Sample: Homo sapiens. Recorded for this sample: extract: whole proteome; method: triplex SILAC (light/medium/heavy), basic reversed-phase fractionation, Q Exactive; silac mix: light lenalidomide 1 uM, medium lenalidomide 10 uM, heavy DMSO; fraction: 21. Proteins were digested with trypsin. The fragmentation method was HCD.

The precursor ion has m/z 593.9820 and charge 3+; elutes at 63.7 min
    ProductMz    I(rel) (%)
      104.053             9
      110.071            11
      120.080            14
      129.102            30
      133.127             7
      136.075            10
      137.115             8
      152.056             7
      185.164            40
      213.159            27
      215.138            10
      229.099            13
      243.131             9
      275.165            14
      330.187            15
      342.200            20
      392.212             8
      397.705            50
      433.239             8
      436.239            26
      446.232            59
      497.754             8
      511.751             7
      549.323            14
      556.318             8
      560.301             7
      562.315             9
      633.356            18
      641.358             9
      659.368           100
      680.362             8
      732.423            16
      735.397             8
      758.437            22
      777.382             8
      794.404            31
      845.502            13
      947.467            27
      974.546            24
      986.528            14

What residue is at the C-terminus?
Lysine (K)

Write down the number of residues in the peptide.
Residue count: 16.

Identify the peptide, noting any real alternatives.
[+43.0058]-RVHLMNPMVPGLTGSK [99%]

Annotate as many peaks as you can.
* 392.212 = y4
* 562.315 = y6 +GL
* 659.368 = y7 +P
* 330.187 = y7++
* 758.437 = y8 +V
* 986.528 = y10 +PM
* 436.239 = b3 +[+43.0058]-RVH
* 549.323 = b4 +L
* 275.165 = b4++
* 680.362 = b5 +M
* 794.404 = b6 +N
* 397.705 = b6++
* 446.232 = b7++ +P
* 511.751 = b8++ +M
* 129.102 = y1-H2O
* 641.358 = y7-H2O
* 777.382 = b6-NH3
* 215.138 = internal LT
* 229.099 = internal PM
* 104.053 = M immonium
* 110.071 = H immonium